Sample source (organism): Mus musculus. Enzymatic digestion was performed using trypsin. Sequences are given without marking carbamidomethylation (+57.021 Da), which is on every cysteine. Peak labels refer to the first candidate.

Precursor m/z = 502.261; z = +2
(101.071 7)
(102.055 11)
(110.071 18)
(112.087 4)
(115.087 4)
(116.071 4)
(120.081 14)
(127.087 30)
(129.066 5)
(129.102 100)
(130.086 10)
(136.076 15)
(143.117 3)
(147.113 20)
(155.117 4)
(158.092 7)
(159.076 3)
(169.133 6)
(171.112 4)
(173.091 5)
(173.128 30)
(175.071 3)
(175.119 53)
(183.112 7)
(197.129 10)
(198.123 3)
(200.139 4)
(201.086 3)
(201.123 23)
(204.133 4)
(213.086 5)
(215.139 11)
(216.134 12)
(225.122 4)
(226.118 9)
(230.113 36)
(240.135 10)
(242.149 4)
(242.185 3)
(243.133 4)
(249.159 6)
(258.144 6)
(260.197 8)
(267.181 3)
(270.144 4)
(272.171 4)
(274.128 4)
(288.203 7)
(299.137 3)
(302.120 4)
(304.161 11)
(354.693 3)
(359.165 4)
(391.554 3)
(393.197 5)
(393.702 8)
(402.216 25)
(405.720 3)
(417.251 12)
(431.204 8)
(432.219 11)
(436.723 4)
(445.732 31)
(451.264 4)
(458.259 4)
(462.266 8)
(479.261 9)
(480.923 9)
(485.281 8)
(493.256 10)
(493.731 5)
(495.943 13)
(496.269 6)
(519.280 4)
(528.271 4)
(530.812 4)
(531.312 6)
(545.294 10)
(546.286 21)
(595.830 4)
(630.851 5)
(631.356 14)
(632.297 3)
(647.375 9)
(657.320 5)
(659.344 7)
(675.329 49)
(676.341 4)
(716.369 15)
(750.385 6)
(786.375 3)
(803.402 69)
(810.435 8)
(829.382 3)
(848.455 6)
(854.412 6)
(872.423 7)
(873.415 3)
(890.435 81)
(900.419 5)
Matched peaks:
- Imm-Q, 101.071
- Imm-E, 102.055
- Imm-R-NH3, 112.087
- y1-NH3, 158.092
- a2, 173.128
- y1, 175.119
- b2-H2O, 183.112
- b2, 201.123
- b3-H2O, 270.144
- y2, 304.161
- y7-H2O^2, 393.197
- y3, 432.219
- precursor-H2O^2, 493.256
- y4-NH3, 528.271
- y4, 545.294
- y5, 659.344
- y6, 716.369
- y7-NH3, 786.375
- y7, 803.402
- y8-H2O, 872.423
- y8-NH3, 873.415
- y8, 890.435
Putative peptide: ISSGNIQER
Confidence: 0.99
Not ruled out: none
Modifications: none
Molecular formula: C40H70N14O16
Explained intensity: 34%
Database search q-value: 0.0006
Source protein: Phosphatidylinositol 3,4,5-trisphosphate-dependent Rac exchanger 2 protein (Prex2, Q3LAC4)
Organism: Mus musculus
Precursor neutral mass: 1002.507 Da
Stretches of unproven order: none